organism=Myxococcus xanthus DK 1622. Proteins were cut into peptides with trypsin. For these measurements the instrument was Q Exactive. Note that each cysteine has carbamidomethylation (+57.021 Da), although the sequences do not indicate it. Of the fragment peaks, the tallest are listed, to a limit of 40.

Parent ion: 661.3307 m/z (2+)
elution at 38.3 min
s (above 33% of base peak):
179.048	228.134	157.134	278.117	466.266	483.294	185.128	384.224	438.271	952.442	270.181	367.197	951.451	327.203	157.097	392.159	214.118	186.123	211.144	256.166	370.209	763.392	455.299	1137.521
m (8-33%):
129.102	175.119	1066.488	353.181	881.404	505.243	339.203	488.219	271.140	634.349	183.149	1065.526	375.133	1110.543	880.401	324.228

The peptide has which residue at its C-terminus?
R, arginine.

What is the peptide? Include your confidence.
ALADGMEATVTSR, probable, 90%

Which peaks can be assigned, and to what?
mz,ion
157.134,a2
175.119,y1
185.128,b2
256.166,b3
353.181,b4-H2O
375.133,int ADGM
634.349,y6
763.392,y7
951.451,y9
1066.488,y10
1137.521,y11

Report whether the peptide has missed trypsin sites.
None present.